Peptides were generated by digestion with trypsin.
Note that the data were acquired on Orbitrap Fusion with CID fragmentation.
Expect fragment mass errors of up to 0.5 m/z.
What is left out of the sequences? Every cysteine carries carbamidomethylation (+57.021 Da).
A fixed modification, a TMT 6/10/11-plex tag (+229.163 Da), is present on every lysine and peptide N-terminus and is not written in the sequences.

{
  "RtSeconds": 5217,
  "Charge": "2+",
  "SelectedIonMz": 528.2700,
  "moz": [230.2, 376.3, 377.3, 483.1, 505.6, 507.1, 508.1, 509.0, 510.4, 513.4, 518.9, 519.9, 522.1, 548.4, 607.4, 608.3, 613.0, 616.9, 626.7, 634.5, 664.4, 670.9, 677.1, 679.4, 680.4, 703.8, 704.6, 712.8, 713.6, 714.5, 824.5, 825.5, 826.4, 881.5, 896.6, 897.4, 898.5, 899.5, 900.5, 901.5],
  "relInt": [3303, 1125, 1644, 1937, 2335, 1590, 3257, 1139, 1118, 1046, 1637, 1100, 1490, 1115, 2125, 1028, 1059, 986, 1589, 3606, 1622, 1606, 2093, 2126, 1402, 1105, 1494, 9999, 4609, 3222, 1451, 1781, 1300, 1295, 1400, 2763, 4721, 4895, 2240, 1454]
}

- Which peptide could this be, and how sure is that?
  FMVGCGR (almost certain, 99%)

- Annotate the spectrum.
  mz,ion
548.4,y5
679.4,y6
377.3,b1
508.1,b2
607.4,b3
664.4,b4
824.5,b5
881.5,b6
509.0,b2 iso1
608.3,b3 iso1

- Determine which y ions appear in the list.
  y5 and y6.